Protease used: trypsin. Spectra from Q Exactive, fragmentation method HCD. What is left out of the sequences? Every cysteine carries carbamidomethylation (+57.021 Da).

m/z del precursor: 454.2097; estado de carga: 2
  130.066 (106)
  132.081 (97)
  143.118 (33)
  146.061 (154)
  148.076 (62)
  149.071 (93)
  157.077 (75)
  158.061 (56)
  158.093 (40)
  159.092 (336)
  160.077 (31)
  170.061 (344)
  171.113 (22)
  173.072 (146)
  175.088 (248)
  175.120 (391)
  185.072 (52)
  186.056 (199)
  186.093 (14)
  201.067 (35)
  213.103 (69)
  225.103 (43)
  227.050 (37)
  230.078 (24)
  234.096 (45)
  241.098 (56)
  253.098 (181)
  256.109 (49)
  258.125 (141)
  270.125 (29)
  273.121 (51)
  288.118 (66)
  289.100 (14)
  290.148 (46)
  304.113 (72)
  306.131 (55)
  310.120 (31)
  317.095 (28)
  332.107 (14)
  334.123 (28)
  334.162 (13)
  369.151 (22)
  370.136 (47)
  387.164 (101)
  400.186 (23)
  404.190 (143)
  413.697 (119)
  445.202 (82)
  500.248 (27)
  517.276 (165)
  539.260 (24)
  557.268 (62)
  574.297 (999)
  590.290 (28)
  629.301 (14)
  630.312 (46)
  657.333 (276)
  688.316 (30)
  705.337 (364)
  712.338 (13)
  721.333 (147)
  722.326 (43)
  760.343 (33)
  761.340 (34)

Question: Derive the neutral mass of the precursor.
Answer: It comes to 906.405 Da, via (m/z − 1.00728) × 2.

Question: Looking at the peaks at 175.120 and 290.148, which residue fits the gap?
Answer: The separation is 115.028, consistent with aspartate (D) at residue mass 115.027.

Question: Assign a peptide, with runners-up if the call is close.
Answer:
#1 WM[Oxidation]GLNDR (probable, 85%)
#2 W[Oxidation]MGLNDR (outside chance, 10%)

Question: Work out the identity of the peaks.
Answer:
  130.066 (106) ?
  132.081 (97) ?
  143.118 (33) internal-GL-CO
  146.061 (154) ?
  148.076 (62) ?
  149.071 (93) ?
  157.077 (75) ?
  158.061 (56) ?
  158.093 (40) y1-NH3
  159.092 (336) immonium W
  160.077 (31) ?
  170.061 (344) ?
  171.113 (22) internal-GL
  173.072 (146) ?
  175.088 (248) ?
  175.120 (391) y1
  185.072 (52) ?
  186.056 (199) ?
  186.093 (14) ?
  201.067 (35) ?
  213.103 (69) ?
  225.103 (43) ?
  227.050 (37) ?
  230.078 (24) internal-ND
  234.096 (45) ?
  241.098 (56) ?
  253.098 (181) ?
  256.109 (49) ?
  258.125 (141) ?
  270.125 (29) b2-CH4SO
  273.121 (51) y2-NH3
  288.118 (66) ?
  289.100 (14) ?
  290.148 (46) y2
  304.113 (72) ?
  306.131 (55) a2
  310.120 (31) ?
  317.095 (28) ?
  332.107 (14) ?
  334.123 (28) b2
  334.162 (13) ?
  369.151 (22) ?
  370.136 (47) ?
  387.164 (101) y3-NH3
  400.186 (23) internal-GLND
  404.190 (143) y3
  413.697 (119) ?
  445.202 (82) precursor-H2O(2+)
  500.248 (27) y4-NH3
  517.276 (165) y4
  539.260 (24) ?
  557.268 (62) y5-NH3
  574.297 (999) y5
  590.290 (28) ?
  629.301 (14) ?
  630.312 (46) ?
  657.333 (276) y6-CH4SO
  688.316 (30) ?
  705.337 (364) ?
  712.338 (13) ?
  721.333 (147) y6
  722.326 (43) ?
  760.343 (33) ?
  761.340 (34) ?

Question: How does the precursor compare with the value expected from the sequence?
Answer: Theoretical m/z 454.2082; mass error +3.4 ppm.

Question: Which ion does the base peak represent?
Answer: The annotation at m/z 574.297 is y5, which stands for the last 5 residues (GLNDR), charge 1+.

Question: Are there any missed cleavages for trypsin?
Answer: Missed sites: 0.

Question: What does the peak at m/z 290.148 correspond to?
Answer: m/z: 290.148 | Ion: y2 | Description: the last 2 residues (DR), charge 1+